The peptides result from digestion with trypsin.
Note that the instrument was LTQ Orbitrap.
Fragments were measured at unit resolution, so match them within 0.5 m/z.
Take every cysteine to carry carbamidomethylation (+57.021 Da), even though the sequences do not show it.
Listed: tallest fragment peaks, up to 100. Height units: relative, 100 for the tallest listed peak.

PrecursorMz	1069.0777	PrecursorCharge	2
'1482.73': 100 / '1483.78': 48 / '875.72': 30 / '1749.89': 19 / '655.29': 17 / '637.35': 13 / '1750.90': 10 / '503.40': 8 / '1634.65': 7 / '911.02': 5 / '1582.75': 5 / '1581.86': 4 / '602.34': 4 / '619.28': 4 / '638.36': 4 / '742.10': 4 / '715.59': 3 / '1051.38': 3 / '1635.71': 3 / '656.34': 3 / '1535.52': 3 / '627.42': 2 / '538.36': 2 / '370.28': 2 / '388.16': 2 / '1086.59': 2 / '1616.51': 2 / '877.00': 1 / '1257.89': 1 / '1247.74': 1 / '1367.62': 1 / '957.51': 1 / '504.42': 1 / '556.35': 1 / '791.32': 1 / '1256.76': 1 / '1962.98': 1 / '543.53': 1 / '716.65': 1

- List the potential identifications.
  TGSAAPAVPEGIEELLVSQLR
Confidence in the match: 99%

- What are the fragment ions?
  370.28	b(5)-H2O
388.16	b(5)
503.40	y(4)
504.42	y(4) 13C
538.36	b(7)-H2O
602.34	y(5)
627.42	a(8)
637.35	b(8)-H2O
638.36	b(8)-H2O 13C
655.29	b(8)
656.34	b(8) 13C
715.59	y(6)
716.65	y(6) 13C
742.10	y(13)++
875.72	y(16)++
911.02	y(17)++
957.51	y(8)
1051.38	b(12)
1086.59	y(9)
1482.73	y(13)
1483.78	y(13) 13C
1581.86	y(14)
1582.75	y(14) 13C
1749.89	y(16)
1750.90	y(16) 13C
1962.98	b(20)

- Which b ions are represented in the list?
  b5, b8, b12 and b20.

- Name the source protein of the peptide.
  HECT-type E3 ubiquitin transferase (OsJ_35924, B9GCX0), residues 2529 to 2549.